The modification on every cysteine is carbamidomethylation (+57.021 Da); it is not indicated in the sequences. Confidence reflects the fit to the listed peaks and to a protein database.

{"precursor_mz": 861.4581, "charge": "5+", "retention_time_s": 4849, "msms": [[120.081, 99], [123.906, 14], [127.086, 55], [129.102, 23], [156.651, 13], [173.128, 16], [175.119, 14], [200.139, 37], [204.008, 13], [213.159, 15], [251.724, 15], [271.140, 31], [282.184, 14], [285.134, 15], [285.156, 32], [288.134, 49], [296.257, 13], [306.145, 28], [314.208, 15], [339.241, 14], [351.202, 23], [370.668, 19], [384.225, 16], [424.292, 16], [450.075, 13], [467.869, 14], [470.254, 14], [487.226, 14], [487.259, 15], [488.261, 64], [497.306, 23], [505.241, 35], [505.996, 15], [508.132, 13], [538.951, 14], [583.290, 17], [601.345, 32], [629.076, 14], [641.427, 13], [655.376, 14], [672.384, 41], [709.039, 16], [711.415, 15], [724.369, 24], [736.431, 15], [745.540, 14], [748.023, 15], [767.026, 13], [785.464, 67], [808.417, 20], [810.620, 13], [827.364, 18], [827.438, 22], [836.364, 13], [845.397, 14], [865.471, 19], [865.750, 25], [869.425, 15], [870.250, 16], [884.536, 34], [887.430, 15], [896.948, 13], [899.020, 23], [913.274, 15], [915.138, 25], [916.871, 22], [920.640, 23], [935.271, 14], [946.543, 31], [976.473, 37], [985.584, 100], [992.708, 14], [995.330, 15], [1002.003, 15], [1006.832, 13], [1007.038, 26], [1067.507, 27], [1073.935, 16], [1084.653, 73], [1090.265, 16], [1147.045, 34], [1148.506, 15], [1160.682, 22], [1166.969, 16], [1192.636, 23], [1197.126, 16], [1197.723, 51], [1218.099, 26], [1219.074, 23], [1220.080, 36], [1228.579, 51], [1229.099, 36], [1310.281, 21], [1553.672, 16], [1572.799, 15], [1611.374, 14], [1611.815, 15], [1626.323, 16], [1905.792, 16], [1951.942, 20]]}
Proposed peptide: GTFAQLSELHCDKLHVDPENFK(carb)LLGNVLVTVLAIHFGK (good, 90%)
Modifications: carbamylation on K22 | Mass error: -1.9 ppm | Cleavages seen: 14 of 37
Identified fragments:
120.081 → immonium F
129.102 → y1-H2O
271.140 → int. GNV
285.156 → int. LGN
288.134 → b3-H2O
306.145 → b3
314.208 → int. LVT
351.202 → y3
384.225 → int. LGNV
470.254 → y4-H2O
487.226 → b5-H2O
488.261 → y4
505.241 → b5
601.345 → y5
672.384 → y6
785.464 → y7
869.425 → b15++
884.536 → y8
976.473 → b17++
985.584 → y9
1067.507 → b10-NH3
1084.653 → y10
1197.723 → y11
1220.080 → b21++
1951.942 → b17

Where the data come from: The sample material stems from Homo sapiens. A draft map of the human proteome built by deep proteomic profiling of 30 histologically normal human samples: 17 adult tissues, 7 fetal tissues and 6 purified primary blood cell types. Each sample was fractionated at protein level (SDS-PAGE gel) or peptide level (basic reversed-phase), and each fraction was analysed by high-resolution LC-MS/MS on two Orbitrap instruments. Experimental condition: clinical group: histologically normal; time: fetal; material: ovary; extract: basic reversed-phase peptide fractionation; method: basic reversed-phase fractionation, LTQ Orbitrap Elite; fraction: 08. Digestion: trypsin. Acquired with HCD fragmentation.